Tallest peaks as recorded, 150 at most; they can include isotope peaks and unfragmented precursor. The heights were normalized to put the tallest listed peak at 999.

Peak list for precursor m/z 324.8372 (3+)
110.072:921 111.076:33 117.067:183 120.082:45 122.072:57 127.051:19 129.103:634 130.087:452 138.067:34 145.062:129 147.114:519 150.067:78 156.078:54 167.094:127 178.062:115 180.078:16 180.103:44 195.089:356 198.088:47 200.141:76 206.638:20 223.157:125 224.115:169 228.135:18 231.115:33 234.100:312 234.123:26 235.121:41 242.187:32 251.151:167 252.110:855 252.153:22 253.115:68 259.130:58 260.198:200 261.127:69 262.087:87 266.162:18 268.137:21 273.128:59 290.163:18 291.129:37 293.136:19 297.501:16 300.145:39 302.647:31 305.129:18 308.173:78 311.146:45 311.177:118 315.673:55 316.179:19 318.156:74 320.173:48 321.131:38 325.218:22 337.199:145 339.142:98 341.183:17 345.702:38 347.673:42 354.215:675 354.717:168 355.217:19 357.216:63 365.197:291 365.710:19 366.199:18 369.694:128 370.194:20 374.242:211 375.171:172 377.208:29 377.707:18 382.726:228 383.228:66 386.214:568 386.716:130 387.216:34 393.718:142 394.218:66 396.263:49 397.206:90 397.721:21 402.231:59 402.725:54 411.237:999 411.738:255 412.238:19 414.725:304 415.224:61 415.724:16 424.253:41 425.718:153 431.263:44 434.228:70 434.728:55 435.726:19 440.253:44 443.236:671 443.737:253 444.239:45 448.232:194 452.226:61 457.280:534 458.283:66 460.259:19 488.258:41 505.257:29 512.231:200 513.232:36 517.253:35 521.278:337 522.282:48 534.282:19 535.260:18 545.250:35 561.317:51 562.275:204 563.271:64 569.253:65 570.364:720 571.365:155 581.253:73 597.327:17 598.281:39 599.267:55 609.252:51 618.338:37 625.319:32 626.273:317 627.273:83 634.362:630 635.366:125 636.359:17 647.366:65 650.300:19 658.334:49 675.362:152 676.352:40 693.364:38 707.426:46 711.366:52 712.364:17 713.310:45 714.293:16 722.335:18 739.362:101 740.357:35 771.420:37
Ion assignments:
  147.114 y1 +K
  260.198 y2 +L
  374.242 y3 +N
  521.278 y4 +M[+15.9949]
  634.362 y5 +L
  771.420 y6 +H
  386.214 y6^2
  414.725 y7^2 +G
  443.236 y8^2 +G
  145.062 b2 +SG
  339.142 b4 +GH
  452.226 b5 +L
  599.267 b6 +M[+15.9949]
  713.310 b7 +N
  129.103 y1-H2O
  130.087 y1-NH3
  242.187 y2-H2O
  357.216 y3-NH3
  457.280 y4-CH4SO
  570.364 y5-CH4SO
  707.426 y6-CH4SO
  354.215 y6-CH4SO^2
  382.726 y7-CH4SO^2
  411.237 y8-CH4SO^2
  127.051 b2-H2O
  321.131 b4-H2O
  581.253 b6-H2O
  291.129 b6-H2O^2
  117.067 a2
  311.146 a4
  252.110 int GGH
  308.173 int GHL
  365.197 int GGHL
  375.171 int LM[+15.9949]N
  488.258 int LM[+15.9949]NL
  512.231 int HLM[+15.9949]N
  110.072 imm(H)
  111.076 imm(H) isotope
  253.115 int GGH isotope
  354.717 y6-CH4SO^2 isotope
  355.217 y6-CH4SO^2 2nd isotope
  366.199 int GGHL isotope
  383.228 y7-CH4SO^2 isotope
  386.716 y6^2 isotope
  387.216 y6^2 2nd isotope
  411.738 y8-CH4SO^2 isotope
  412.238 y8-CH4SO^2 2nd isotope
  415.224 y7^2 isotope
  415.724 y7^2 2nd isotope
  443.737 y8^2 isotope
  444.239 y8^2 2nd isotope
  458.283 y4-CH4SO isotope
  513.232 int HLM[+15.9949]N isotope
  522.282 y4 isotope
  571.365 y5-CH4SO isotope
  635.366 y5 isotope
Interpretation: SGGHLM[+15.9949]NLK - 0.99
Modified residues: oxidation on M6 | Monoisotopic mass: 971.4859 Da | Mass error: +4.0 ppm | Intensity explained: 68% | Cleavages seen: 8 of 8 | Protein's organism: Homo sapiens | Neutral mass: 971.490 Da | Order taken from the database: none

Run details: Organism(s): Homo sapiens. Digestion was done with trypsin. Precursor fragmentation: HCD.